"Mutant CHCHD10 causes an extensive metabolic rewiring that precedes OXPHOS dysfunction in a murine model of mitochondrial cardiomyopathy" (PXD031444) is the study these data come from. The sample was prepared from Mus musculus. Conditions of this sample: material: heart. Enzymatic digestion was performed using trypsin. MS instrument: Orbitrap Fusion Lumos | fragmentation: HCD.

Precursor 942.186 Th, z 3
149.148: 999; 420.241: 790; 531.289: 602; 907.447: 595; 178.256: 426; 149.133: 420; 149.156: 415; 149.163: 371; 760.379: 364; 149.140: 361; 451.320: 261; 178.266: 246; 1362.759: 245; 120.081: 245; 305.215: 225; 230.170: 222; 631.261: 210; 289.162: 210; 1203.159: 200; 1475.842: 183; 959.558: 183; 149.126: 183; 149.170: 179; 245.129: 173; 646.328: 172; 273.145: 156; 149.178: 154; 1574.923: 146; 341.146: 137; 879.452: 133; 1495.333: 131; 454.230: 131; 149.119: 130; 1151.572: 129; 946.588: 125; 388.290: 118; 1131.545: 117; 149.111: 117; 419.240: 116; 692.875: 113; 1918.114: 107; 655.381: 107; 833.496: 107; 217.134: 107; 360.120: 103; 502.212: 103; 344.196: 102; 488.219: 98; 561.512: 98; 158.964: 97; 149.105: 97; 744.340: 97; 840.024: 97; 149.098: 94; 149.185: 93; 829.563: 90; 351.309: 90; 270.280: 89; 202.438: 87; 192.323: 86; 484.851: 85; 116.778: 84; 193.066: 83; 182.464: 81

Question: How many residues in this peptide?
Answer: Length: 19 residues.

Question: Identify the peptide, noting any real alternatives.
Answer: [TMTpro]-DPENFPFVVLGNK[TMTpro]IDLENR [99%]

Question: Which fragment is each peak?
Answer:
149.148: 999 [none]; 420.241: 790 [b1]; 531.289: 602 [y4]; 907.447: 595 [b5]; 178.256: 426 [none]; 149.133: 420 [none]; 149.156: 415 [none]; 149.163: 371 [none]; 760.379: 364 [b4]; 149.140: 361 [none]; 451.320: 261 [none]; 178.266: 246 [none]; 1362.759: 245 [y9]; 120.081: 245 [imm(F)]; 305.215: 225 [tag ion]; 230.170: 222 [none]; 631.261: 210 [none]; 289.162: 210 [y2]; 1203.159: 200 [y18++]; 1475.842: 183 [y10]; 959.558: 183 [y14++]; 149.126: 183 [none]; 149.170: 179 [none]; 245.129: 173 [none]; 646.328: 172 [none]; 273.145: 156 [none]; 149.178: 154 [none]; 1574.923: 146 [y11]; 341.146: 137 [internal PEN]; 879.452: 133 [a5]; 1495.333: 131 [none]; 454.230: 131 [none]; 149.119: 130 [none]; 1151.572: 129 [b7]; 946.588: 125 [none]; 388.290: 118 [none]; 1131.545: 117 [none]; 149.111: 117 [none]; 419.240: 116 [none]; 692.875: 113 [none]; 1918.114: 107 [y14]; 655.381: 107 [none]; 833.496: 107 [none]; 217.134: 107 [none]; 360.120: 103 [none]; 502.212: 103 [none]; 344.196: 102 [internal PFV]; 488.219: 98 [none]; 561.512: 98 [none]; 158.964: 97 [none]; 149.105: 97 [none]; 744.340: 97 [none]; 840.024: 97 [none]; 149.098: 94 [none]; 149.185: 93 [none]; 829.563: 90 [none]; 351.309: 90 [none]; 270.280: 89 [none]; 202.438: 87 [none]; 192.323: 86 [none]; 484.851: 85 [none]; 116.778: 84 [none]; 193.066: 83 [none]; 182.464: 81 [none]